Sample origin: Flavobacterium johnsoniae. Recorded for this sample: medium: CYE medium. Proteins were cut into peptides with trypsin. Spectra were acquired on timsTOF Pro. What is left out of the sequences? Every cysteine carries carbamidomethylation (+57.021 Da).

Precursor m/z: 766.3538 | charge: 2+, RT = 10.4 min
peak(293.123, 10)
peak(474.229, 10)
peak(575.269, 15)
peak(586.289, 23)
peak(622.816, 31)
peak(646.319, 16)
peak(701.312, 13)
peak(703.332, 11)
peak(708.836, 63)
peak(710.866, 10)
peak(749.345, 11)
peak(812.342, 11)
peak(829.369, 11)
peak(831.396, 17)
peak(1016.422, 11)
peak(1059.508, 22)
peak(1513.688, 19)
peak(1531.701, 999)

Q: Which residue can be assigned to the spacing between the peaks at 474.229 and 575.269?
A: The gap amounts to 101.040; the matching residue is threonine (T) at residue mass 101.048.

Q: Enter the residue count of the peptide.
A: Number of residues: 15.

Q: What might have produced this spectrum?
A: DGDGKIDQGATSPDR
Probability correct: 0.99

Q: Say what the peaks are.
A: [(1531.701, "precursor"), (708.836, "y14^2"), (622.816, "y12^2"), (586.289, "b6"), (1059.508, "y10"), (831.396, "y8"), (646.319, "y6"), (575.269, "y5"), (701.312, "b7"), (703.332, "y7"), (812.342, "b8-NH3"), (829.369, "b8"), (474.229, "y4")]

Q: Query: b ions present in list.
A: b6, b7 and b8.

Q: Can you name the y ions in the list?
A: y4, y5, y6, y7, y8, y10, y12 and y14.

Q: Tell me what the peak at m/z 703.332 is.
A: The ion at m/z 703.332 is y7, corresponding to the last 7 residues (GATSPDR), charge 1+.

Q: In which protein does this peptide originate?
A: Iron complex outermembrane recepter protein (SAMN05444388_101738, A0A1M5H7Y5), residues 917 to 931.